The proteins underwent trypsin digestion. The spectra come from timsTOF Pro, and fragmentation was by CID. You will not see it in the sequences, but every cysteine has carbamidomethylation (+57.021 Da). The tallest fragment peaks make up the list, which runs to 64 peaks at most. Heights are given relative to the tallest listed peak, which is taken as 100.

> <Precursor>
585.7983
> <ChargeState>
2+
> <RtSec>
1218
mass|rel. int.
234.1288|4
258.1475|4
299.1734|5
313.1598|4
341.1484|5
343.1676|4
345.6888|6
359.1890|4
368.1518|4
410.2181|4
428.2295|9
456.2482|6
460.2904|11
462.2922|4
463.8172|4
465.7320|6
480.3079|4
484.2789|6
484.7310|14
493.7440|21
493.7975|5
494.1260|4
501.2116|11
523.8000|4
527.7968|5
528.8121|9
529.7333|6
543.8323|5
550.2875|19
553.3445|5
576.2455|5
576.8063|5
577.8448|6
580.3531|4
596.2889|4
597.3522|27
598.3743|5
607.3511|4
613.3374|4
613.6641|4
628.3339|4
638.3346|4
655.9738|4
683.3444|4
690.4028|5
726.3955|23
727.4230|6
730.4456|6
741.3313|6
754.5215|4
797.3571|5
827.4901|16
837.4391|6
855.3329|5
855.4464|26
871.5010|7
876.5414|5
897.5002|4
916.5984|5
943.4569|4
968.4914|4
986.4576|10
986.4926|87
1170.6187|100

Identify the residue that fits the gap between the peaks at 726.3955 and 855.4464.
Measured gap 129.0509 versus residue mass 129.0426: a match to glutamate (E).

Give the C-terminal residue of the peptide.
That is arginine (R).

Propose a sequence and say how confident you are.
1) AIMEEHTLAR (confidence 0.99)

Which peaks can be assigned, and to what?
428.2295 -> y7++, 460.2904 -> y4+, 484.7310 -> y8-H2O++, 493.7440 -> y8++, 550.2875 -> y9++, 576.8063 -> parent-H2O++, 597.3522 -> y5+, 726.3955 -> y6+, 837.4391 -> y7-H2O+, 855.4464 -> y7+, 986.4926 -> y8+

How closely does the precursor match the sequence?
Compared with the calculated m/z (585.8004), the error amounts to -3.6 ppm.

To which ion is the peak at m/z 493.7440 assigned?
m/z 493.7440 is assigned as y8++, that is, the last 8 residues (MEEHTLAR), charge 2+.

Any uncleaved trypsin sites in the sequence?
No.

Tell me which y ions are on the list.
y4, y5, y6, y7, y8 and y9.